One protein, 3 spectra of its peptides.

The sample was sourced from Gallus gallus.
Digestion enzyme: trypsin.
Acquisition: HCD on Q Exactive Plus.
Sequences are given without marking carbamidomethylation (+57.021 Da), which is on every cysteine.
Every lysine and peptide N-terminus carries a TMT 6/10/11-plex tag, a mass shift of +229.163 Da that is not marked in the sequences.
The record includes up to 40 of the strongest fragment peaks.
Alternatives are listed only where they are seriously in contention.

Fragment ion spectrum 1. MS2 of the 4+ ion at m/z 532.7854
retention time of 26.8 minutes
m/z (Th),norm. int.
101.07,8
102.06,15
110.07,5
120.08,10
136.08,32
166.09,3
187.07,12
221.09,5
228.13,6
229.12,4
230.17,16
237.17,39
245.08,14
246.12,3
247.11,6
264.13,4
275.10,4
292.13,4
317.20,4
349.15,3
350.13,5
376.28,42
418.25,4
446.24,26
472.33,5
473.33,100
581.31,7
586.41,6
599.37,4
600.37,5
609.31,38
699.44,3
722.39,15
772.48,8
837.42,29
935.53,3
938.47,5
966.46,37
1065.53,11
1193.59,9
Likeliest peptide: SEYLDEVQYGELPK
Estimated confidence: 99%
Could also be: none
Peak labels:
- Imm-Q, 101.07
- Imm-E, 102.06
- Imm-Y, 136.08
- internal GE, 187.07
- internal YG, 221.09
- internal VQ, 228.13
- internal LD, 229.12
- intact tag, 230.17
- y2++, 237.17
- internal DE, 245.08
- internal QY-CO, 264.13
- internal QY, 292.13
- b1, 317.20
- internal QYG, 349.15
- internal YGE, 350.13
- y1, 376.28
- a2, 418.25
- b2, 446.24
- y2, 473.33
- a3, 581.31
- y3, 586.41
- b3, 609.31
- b4, 722.39
- y5, 772.48
- b5, 837.42
- a6, 938.47
- b6, 966.46
- b7, 1065.53
- b8, 1193.59

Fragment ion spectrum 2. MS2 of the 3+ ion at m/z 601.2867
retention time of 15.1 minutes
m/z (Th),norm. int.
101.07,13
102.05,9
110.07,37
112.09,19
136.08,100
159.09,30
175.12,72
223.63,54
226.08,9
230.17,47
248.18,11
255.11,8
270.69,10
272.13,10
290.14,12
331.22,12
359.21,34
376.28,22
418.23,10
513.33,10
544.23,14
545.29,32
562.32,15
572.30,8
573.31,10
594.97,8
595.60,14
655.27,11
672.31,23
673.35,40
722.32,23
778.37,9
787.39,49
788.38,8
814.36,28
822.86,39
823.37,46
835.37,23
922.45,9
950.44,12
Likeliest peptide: EWQNYYQDRDR
Estimated confidence: 99%
Could also be: none
Peak labels:
- Imm-Q, 101.07
- Imm-E, 102.05
- Imm-R-NH3, 112.09
- Imm-Y, 136.08
- Imm-W, 159.09
- y1, 175.12
- y3++, 223.63
- intact tag, 230.17
- y2-H2O, 272.13
- y2, 290.14
- a1, 331.22
- b1, 359.21
- b2, 545.29
- prec-NH3+++, 595.60
- y5-NH3, 672.31
- b3, 673.35
- y10++, 722.32
- b4, 787.39
- b10++, 814.36
- y6-NH3, 835.37

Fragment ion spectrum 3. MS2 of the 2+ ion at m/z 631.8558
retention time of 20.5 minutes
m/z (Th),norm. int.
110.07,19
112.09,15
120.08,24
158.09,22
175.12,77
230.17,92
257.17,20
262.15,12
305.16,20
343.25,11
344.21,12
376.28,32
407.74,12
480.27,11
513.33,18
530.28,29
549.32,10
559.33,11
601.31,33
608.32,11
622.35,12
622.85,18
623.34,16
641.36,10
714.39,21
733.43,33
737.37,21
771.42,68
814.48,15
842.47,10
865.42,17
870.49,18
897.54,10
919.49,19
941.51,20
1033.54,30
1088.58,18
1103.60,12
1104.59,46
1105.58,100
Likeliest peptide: NGEALGVAFR
Estimated confidence: 99%
Could also be: none
Peak labels:
- Imm-R-NH3, 112.09
- Imm-F, 120.08
- y1-NH3, 158.09
- y1, 175.12
- intact tag, 230.17
- y2-NH3, 305.16
- b1, 344.21
- b3, 530.28
- y5, 549.32
- b4, 601.31
- prec-H2O++, 622.85
- prec-NH3++, 623.34
- b5, 714.39
- y7, 733.43
- b6, 771.42
- b7, 870.49
- y9, 919.49
- b8, 941.51
- b9, 1088.58

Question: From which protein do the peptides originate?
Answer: Nuclear calmodulin-binding protein (URP, Q9YHD2).

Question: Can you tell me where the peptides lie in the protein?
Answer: NGEALGVAFR (362-371), SEYLDEVQYGELPK (616-629), EWQNYYQDRDR (736-746).

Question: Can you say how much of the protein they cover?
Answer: A total of 35 of 757 residues (5%).